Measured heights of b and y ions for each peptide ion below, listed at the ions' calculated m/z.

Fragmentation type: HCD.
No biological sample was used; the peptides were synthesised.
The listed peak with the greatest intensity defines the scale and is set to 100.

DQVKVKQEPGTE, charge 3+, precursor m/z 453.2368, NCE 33
148.0604 : 100 (y1),
244.0928 : 99 (b2),
249.1081 : 20 (y2),
343.1612 : 15 (b3),
403.1823 : 8 (y4),
471.2562 : 4 (b4),
478.2640 : 8 (b8 2+),
508.2746 : 5 (y9 2+),
526.7904 : 2 (b9 2+),
555.3011 : 9 (b10 2+),
557.8088 : 5 (y10 2+),
570.3246 : 10 (b5),
605.8250 : 7 (b11 2+),
788.3785 : 2 (y7),
826.4781 : 2 (b7),
887.4469 : 3 (y8),
955.5208 : 5 (b8)

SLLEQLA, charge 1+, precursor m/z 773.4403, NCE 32
201.1234 : 100 (b2),
203.1390 : 24 (y2),
314.2074 : 74 (b3),
331.1976 : 22 (y3),
443.2500 : 46 (b4),
571.3086 : 46 (b5),
684.3926 : 19 (b6)

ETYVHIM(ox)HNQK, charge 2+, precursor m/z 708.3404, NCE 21
394.1609 : 50 (b3),
462.2294 : 50 (y7 2+),
493.2293 : 50 (b4),
511.7636 : 33 (y8 2+),
593.2953 : 83 (y9 2+),
630.2882 : 33 (b5),
635.2877 : 100 (b10 2+),
643.8192 : 67 (y10 2+),
673.3086 : 50 (y5),
743.3723 : 50 (b6),
786.3927 : 50 (y6),
923.4516 : 100 (y7),
1027.4666 : 33 (b8)